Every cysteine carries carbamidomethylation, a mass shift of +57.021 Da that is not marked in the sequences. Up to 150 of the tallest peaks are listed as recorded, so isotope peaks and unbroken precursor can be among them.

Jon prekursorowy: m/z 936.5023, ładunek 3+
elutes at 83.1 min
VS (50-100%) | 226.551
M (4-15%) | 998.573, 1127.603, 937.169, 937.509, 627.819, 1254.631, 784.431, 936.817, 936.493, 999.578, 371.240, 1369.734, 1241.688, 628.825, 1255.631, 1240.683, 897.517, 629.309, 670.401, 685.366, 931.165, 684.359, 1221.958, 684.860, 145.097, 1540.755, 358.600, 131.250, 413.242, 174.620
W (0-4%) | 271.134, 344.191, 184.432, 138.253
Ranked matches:
1. LADLIERDAQELAELETLNNGKPVR (strong, 90%)
Modifications: none; Protein match: Aldehyde dehydrogenase domain-containing protein (FOMPIDRAFT_1168103, S8DXK2); Residues: 92-116
Assigned peaks: 371.240 is y3; 670.401 is y6; 784.431 is y7; 897.517 is y8; 998.573 is y9; 1127.603 is y10; 1240.683 is y11; 1369.734 is y12; 685.366 is y12++; 413.242 is b4; 1254.631 is b11; 627.819 is b11++; 684.359 is b12++; 936.493 is prec+++; 684.860 is b12++ iso1; 999.578 is y9 iso1; 1241.688 is y11 iso1; 1255.631 is b11 iso1

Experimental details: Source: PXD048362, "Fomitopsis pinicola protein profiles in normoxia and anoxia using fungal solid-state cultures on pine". Sample source (organism): Fomitopsis pinicola. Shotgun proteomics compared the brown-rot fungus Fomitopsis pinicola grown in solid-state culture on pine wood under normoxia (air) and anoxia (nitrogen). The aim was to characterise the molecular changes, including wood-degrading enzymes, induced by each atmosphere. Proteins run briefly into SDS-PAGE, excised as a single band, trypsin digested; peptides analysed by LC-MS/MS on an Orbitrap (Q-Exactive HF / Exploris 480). Peptides were generated by digestion with trypsin. Tandem mass spectra were obtained on Orbitrap Exploris 480.